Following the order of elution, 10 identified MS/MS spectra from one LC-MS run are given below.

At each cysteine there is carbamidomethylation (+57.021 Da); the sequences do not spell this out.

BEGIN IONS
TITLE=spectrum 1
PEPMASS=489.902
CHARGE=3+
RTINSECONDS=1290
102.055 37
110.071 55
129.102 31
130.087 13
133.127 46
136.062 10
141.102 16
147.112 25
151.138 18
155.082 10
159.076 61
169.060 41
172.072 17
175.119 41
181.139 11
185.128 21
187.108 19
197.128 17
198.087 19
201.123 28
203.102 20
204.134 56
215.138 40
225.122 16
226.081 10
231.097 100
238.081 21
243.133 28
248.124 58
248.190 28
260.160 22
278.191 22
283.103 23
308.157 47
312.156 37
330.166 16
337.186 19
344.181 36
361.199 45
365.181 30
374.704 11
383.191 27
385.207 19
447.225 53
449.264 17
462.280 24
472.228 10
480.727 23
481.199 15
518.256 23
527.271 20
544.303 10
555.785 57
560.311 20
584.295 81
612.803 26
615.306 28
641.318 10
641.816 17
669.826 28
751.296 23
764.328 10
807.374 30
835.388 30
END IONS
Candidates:
- EGGGGGGRPGAPAAGDGK | firm, 99%
Mods: none; Theoretical neutral mass: 1466.6862 Da; Species: Homo sapiens; Residues whose order the peaks leave open: G7-A11, A14-D16
Annotation: 102.055 a1+, 129.102 y1-H2O+, 130.087 y1-NH3+, 147.112 y1+, 159.076 a2+, 169.060 b2-H2O+, 172.072 internal GGG, 187.108 y2-NH3+, 204.134 y2+, 226.081 b3-H2O+, 283.103 b4-H2O+, 308.157 y7++, 447.225 y5+, 518.256 y6+, 527.271 y12++, 555.785 y13++, 584.295 y14++, 612.803 y15++, 615.306 y7+, 641.318 y16++, 669.826 y17++, 835.388 b11-H2O+

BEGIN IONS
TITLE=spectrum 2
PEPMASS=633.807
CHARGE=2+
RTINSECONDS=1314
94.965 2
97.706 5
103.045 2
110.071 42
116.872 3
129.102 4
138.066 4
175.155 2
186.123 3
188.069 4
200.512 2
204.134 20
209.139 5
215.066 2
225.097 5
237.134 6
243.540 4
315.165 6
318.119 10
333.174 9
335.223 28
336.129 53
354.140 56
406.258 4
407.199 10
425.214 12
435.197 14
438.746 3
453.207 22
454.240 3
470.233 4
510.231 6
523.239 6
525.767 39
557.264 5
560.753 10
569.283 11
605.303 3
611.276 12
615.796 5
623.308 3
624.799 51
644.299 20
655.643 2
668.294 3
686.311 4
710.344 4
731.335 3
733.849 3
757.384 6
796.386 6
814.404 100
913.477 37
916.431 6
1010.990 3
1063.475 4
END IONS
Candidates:
- ESHVGISSHEGK | firm, 99%
Mods: none; Theoretical neutral mass: 1265.6000 Da; Species: Homo sapiens; Residues whose order the peaks leave open: none
Annotation: 110.071 immonium H, 129.102 y1-H2O+, 186.123 y2-H2O+, 204.134 y2+, 209.139 internal HV-CO, 225.097 internal SH, 237.134 internal HV, 315.165 y3-H2O+, 333.174 y3+, 336.129 b3-H2O+, 354.140 b3+, 425.214 a4+, 435.197 b4-H2O+, 453.207 b4+, 470.233 y4+, 510.231 b5+, 523.239 b10-H2O++, 525.767 y10++, 557.264 y5+, 560.753 b11++, 569.283 y11++, 605.303 b6-H2O+, 623.308 b6+, 624.799 p-H2O++, 644.299 y6+, 710.344 b7+, 757.384 y7+, 796.386 y8-H2O+, 814.404 y8+, 913.477 y9+, 916.431 b9-H2O+, 1063.475 b10+

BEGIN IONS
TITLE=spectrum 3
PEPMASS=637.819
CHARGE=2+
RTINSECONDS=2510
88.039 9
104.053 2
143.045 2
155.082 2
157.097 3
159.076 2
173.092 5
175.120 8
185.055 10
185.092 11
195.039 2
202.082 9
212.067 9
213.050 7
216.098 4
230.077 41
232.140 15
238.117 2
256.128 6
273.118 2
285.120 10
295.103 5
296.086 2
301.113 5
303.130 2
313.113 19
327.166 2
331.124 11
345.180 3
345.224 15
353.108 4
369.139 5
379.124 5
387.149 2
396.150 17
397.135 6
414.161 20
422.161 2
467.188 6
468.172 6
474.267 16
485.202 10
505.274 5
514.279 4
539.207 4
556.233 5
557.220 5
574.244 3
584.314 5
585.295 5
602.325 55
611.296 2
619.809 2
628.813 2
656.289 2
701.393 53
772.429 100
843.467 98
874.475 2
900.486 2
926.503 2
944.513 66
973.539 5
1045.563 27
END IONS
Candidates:
- DNTTAAVQELGR | firm, 99%
Mods: none; Theoretical neutral mass: 1273.6262 Da; Species: Homo sapiens; Residues whose order the peaks leave open: D1-N2
Annotation: 88.039 a1+, 155.082 internal TA-H2O, 173.092 internal TA, 175.120 y1+, 202.082 a2+, 212.067 b2-H2O+, 213.050 b2-NH3+, 216.098 internal NT, 230.077 b2+, 232.140 y2+, 303.130 a3+, 313.113 b3-H2O+, 331.124 b3+, 345.224 y3+, 414.161 b4-H2O+, 474.267 y4+, 485.202 b5-H2O+, 514.279 y10-H2O++, 556.233 b6-H2O+, 557.220 b6-NH3+, 574.244 b6+, 584.314 y5-H2O+, 585.295 y5-NH3+, 602.325 y5+, 628.813 p-H2O++, 656.289 b7-NH3+, 701.393 y6+, 772.429 y7+, 843.467 y8+, 926.503 y9-H2O+, 944.513 y9+, 1045.563 y10+

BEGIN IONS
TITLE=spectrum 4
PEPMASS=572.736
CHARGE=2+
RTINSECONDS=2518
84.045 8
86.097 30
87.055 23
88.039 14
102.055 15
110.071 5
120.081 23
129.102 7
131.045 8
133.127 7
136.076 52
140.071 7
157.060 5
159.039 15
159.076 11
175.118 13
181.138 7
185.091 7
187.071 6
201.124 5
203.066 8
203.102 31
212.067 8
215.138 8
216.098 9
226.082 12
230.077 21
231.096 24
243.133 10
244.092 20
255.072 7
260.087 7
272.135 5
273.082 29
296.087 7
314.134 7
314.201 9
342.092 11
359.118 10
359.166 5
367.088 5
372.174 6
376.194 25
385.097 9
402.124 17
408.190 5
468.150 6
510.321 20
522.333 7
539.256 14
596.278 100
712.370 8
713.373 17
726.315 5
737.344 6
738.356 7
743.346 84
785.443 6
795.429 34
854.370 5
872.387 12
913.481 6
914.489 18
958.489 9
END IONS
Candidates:
- [Carbamyl]-DNEFGYSNR | firm, 99%
Mods: carbamylation on the N-terminus; Theoretical neutral mass: 1143.4581 Da; Species: Homo sapiens; Residues whose order the peaks leave open: S7-N8
Annotation: 84.045 immonium E-H2O, 87.055 immonium N, 88.039 immonium D, 102.055 immonium E, 120.081 immonium F, 131.045 a1+, 136.076 immonium Y, 159.039 b1+, 175.118 y1+, 216.098 internal NE-CO, 226.082 internal NE-H2O, 244.092 internal NE, 255.072 b2-H2O+, 272.135 y2-NH3+, 273.082 b2+, 359.166 y3-NH3+, 372.174 y6++, 376.194 y3+, 385.097 b3-NH3+, 402.124 b3+, 539.256 y4+, 596.278 y5+, 726.315 y6-NH3+, 743.346 y6+, 854.370 y7-H2O+, 872.387 y7+

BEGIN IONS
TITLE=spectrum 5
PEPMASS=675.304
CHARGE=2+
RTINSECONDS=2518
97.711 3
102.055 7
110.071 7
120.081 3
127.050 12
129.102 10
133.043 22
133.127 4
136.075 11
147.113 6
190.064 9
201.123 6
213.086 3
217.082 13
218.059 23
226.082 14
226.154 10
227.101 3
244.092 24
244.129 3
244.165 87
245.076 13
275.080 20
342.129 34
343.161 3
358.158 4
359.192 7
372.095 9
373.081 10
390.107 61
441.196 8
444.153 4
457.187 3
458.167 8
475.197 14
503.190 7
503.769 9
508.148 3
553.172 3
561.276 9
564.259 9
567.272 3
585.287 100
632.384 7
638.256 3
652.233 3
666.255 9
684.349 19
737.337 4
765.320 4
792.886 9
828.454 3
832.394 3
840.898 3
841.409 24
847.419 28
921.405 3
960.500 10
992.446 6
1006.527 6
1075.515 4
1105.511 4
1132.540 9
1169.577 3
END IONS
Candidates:
- CGGDIYVPEDPK | firm, 99%
Mods: only the fixed ones; Theoretical neutral mass: 1348.5969 Da; Species: Homo sapiens; Residues whose order the peaks leave open: C1-G2, P8-E9
Annotation: 102.055 immonium E, 129.102 y1-H2O+, 133.043 a1+, 136.075 immonium Y, 147.113 y1+, 190.064 a2+, 213.086 internal DP, 217.082 internal ED-CO, 218.059 b2+, 226.154 y2-H2O+, 227.101 internal PE, 244.165 y2+, 245.076 internal ED, 275.080 b3+, 342.129 internal PED, 343.161 internal GGDI, 359.192 y3+, 372.095 b4-H2O+, 390.107 b4+, 441.196 internal VPED, 475.197 a5+, 503.190 b5+, 567.272 y5-H2O+, 585.287 y5+, 638.256 a6+, 666.255 b6+, 684.349 y6+, 765.320 b7+, 847.419 y7+, 960.500 y8+, 1132.540 y10+

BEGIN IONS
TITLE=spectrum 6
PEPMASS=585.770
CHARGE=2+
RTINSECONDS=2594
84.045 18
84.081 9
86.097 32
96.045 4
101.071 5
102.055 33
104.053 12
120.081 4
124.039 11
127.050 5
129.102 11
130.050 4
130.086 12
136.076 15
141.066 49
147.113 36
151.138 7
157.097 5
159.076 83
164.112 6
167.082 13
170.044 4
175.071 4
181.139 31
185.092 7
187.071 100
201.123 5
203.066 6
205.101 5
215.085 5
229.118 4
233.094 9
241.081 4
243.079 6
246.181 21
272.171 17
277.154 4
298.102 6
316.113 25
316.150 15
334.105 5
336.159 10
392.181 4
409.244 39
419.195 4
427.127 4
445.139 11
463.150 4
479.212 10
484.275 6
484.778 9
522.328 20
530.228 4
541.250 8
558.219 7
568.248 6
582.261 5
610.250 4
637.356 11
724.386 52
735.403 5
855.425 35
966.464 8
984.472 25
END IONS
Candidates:
- GEEMSDIYVK | firm, 99%
Mods: none; Theoretical neutral mass: 1169.5274 Da; Species: Homo sapiens; Residues whose order the peaks leave open: G1-E2
Annotation: 84.045 immonium E-H2O, 84.081 immonium K-NH3, 86.097 immonium L/I, 102.055 immonium E, 104.053 immonium M, 129.102 y1-H2O+, 130.086 y1-NH3+, 136.076 immonium Y, 147.113 y1+, 159.076 a2+, 175.071 internal SD-CO, 187.071 b2+, 201.123 internal DI-CO, 203.066 internal SD, 229.118 internal DI, 246.181 y2+, 277.154 internal IY, 298.102 b3-H2O+, 316.113 b3+, 316.150 internal SDI, 334.105 internal MSD, 392.181 internal DIY, 409.244 y3+, 463.150 internal EMSD, 479.212 internal SDIY, 522.328 y4+, 637.356 y5+, 724.386 y6+, 855.425 y7+, 966.464 y8-H2O+, 984.472 y8+

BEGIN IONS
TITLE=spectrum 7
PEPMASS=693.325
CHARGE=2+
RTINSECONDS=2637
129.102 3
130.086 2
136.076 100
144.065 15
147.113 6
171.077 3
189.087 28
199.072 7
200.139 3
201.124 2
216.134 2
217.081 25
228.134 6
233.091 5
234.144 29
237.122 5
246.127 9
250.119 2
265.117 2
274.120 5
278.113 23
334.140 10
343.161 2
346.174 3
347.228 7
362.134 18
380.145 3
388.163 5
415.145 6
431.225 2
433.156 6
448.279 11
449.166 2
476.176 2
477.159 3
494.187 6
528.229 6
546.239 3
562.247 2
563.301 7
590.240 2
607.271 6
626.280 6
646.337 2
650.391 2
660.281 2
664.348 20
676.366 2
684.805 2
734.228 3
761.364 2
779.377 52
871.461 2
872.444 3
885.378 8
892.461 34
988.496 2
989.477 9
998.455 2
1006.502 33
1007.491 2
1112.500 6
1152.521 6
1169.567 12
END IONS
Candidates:
- DTYNLDTDTISK | firm, 99%
Mods: none; Theoretical neutral mass: 1384.6358 Da; Species: Homo sapiens; Residues whose order the peaks leave open: D1-T2
Annotation: 129.102 y1-H2O+, 130.086 y1-NH3+, 136.076 immonium Y, 147.113 y1+, 189.087 a2+, 199.072 b2-H2O+, 200.139 internal NL-CO, 201.124 internal IS, 216.134 y2-H2O+, 217.081 b2+, 228.134 internal NL, 234.144 y2+, 237.122 internal TY-CO, 250.119 internal YN-CO, 265.117 internal TY, 278.113 internal YN, 343.161 internal NLD, 347.228 y3+, 362.134 b3-H2O+, 380.145 b3+, 433.156 internal DTDT, 448.279 y4+, 476.176 b4-H2O+, 477.159 b4-NH3+, 494.187 b4+, 563.301 y5+, 590.240 b5-NH3+, 607.271 b5+, 646.337 y6-H2O+, 664.348 y6+, 684.805 p-NH3++, 761.364 y7-H2O+, 779.377 y7+, 892.461 y8+, 988.496 y9-H2O+, 989.477 y9-NH3+, 1006.502 y9+, 1169.567 y10+

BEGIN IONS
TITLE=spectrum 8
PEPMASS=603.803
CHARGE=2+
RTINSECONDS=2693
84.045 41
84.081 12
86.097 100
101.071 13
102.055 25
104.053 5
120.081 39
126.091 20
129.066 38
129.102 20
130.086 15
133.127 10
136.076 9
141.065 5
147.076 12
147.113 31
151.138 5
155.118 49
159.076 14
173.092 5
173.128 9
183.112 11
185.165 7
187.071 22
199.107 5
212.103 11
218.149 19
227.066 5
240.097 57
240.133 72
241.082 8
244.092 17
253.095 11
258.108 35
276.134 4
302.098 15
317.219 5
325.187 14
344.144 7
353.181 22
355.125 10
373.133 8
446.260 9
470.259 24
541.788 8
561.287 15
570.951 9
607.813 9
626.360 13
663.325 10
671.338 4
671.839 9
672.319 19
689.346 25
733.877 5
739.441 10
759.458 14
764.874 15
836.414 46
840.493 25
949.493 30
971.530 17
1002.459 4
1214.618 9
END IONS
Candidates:
- EQLFQDEVAK | firm, 99%
Mods: none; Theoretical neutral mass: 1205.5928 Da; Species: Homo sapiens; Residues whose order the peaks leave open: E1-Q2
Annotation: 84.045 immonium E-H2O, 84.081 immonium K-NH3, 86.097 immonium L/I, 101.071 immonium Q, 102.055 a1+, 120.081 immonium F, 129.102 y1-H2O+, 130.086 y1-NH3+, 147.113 y1+, 218.149 y2+, 240.097 b2-H2O+, 241.082 b2-NH3+, 244.092 internal QD, 258.108 b2+, 276.134 internal FQ, 317.219 y3+, 344.144 internal DEV, 353.181 b3-H2O+, 355.125 internal QDE-H2O, 373.133 internal QDE, 446.260 y4+, 561.287 y5+, 671.338 y6-H2O+, 672.319 y6-NH3+, 689.346 y6+, 836.414 y7+, 949.493 y8+

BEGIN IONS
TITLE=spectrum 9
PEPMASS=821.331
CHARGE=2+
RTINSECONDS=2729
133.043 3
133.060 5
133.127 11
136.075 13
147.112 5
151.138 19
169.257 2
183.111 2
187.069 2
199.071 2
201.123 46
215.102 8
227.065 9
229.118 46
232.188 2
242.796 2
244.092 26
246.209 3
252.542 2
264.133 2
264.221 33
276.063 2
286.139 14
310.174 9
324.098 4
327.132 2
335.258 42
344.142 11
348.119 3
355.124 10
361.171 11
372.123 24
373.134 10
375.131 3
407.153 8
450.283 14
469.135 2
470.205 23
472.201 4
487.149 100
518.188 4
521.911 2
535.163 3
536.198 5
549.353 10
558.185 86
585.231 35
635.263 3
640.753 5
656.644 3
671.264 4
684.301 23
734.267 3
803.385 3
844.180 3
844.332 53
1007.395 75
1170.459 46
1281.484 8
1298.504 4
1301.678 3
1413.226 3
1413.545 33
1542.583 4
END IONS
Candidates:
- VEDQYYCVDCYK | firm, 99%
Mods: only the fixed ones; Theoretical neutral mass: 1640.6487 Da; Species: Homo sapiens; Residues whose order the peaks leave open: none
Annotation: 133.043 immonium C(cam), 136.075 immonium Y, 147.112 y1+, 201.123 a2+, 215.102 internal VD, 229.118 b2+, 244.092 internal DQ, 276.063 internal DC, 310.174 y2+, 324.098 internal YC, 327.132 internal YY, 344.142 b3+, 355.124 internal EDQ-H2O, 373.134 internal EDQ, 375.131 internal CVD, 407.153 internal DQY, 470.205 y3+, 472.201 b4+, 535.163 internal CVDC, 536.198 internal EDQY, 585.231 y4+, 635.263 b5+, 640.753 y9-H2O++, 684.301 y5+, 844.332 y6+, 1007.395 y7+, 1170.459 y8+, 1281.484 y9-NH3+, 1298.504 y9+, 1413.545 y10+, 1542.583 y11+

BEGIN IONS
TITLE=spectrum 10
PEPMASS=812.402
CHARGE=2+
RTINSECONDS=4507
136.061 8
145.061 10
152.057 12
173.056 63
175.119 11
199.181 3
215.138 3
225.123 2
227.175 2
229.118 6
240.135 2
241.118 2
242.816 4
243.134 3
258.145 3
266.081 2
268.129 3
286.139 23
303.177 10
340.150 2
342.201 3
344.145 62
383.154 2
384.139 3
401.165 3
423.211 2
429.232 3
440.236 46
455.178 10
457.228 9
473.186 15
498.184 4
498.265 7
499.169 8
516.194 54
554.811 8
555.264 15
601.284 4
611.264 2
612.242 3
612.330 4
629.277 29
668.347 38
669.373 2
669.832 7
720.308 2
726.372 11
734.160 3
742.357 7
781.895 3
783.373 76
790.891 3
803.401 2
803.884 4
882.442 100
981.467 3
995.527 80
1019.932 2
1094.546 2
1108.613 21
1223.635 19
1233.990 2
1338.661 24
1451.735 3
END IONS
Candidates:
- [Carbamyl]-ELDDLLVDLDHQR | firm, 99%
Mods: carbamylation on the N-terminus; Theoretical neutral mass: 1622.7900 Da; Species: Homo sapiens; Residues whose order the peaks leave open: none
Annotation: 145.061 a1+, 173.056 b1+, 175.119 y1+, 199.181 internal LL-CO, 227.175 internal LL, 229.118 internal LD, 258.145 a2+, 268.129 b2-H2O+, 286.139 b2+, 303.177 y2+, 342.201 internal DLL, 344.145 internal LDD, 383.154 b3-H2O+, 401.165 b3+, 423.211 y3-NH3+, 440.236 y3+, 457.228 internal LDDL, 498.184 b4-H2O+, 498.265 y8++, 516.194 b4+, 554.811 y9++, 555.264 y4+, 601.284 a5+, 611.264 b5-H2O+, 629.277 b5+, 668.347 y5+, 669.832 y11++, 726.372 y12++, 742.357 b6+, 783.373 y6+, 803.401 p-H2O++, 803.884 p-NH3++, 882.442 y7+, 995.527 y8+, 1108.613 y9+, 1223.635 y10+, 1338.661 y11+, 1451.735 y12+

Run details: Organism(s): Homo sapiens. The sample: strain: HCA2-hTert; material: primary fibroblasts; genotype: wild type; treatment: heavy SILAC labeling (13C6 Arg, 13C6 Lys); time: 4 days of labeling; medium: SILAC MEM with 15% dialyzed FBS; setting: confluent quiescent culture; fraction: 2. Fragmentation was carried out by HCD.